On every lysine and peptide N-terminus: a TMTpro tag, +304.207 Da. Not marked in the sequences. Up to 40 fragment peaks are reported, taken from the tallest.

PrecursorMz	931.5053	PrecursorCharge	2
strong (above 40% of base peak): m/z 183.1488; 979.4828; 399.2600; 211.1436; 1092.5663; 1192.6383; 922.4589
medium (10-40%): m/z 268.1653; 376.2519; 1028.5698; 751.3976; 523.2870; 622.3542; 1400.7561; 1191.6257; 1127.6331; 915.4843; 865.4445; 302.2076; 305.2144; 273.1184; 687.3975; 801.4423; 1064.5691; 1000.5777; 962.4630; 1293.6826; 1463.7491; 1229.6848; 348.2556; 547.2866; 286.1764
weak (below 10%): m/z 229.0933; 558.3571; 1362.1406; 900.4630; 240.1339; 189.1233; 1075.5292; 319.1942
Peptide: AM(+15.99)VENGGLVTGNPLGI - 0.99
Molecular formula: C74[13C]7H137N19[15N]2O26S | Monoisotopic mass: 1860.9940 Da | Precursor mass error: +1.1 ppm | Backbone bonds with an ion: 12 of 15 | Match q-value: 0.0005
Matched peaks:
mz,ion
183.1488,internal PL-CO
979.4828,b7
399.2600,y4
211.1436,internal PL
1092.5663,b8
922.4589,b6
268.1653,internal PLG
376.2519,b1
1028.5698,b8-CH4SO
751.3976,b4
523.2870,b2
622.3542,b3
1191.6257,b9
1127.6331,b9-CH4SO
915.4843,b7-CH4SO
865.4445,b5
302.2076,y3
305.2144,intact tag
273.1184,internal TGN
687.3975,b4-CH4SO
801.4423,b5-CH4SO
1064.5691,a8
962.4630,b7-NH3
1463.7491,b12
348.2556,a1
229.0933,internal NGG
558.3571,b3-CH4SO
189.1233,y2

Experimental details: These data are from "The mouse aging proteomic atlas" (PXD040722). In terms of species, the sample is from Mus musculus. Experimental condition: strain: C57BL/6J; genotype: wild type; mixed in run: ages 6, 15, 24 and 30 months. Proteins were digested with trypsin. The instrument used was Orbitrap Fusion Lumos.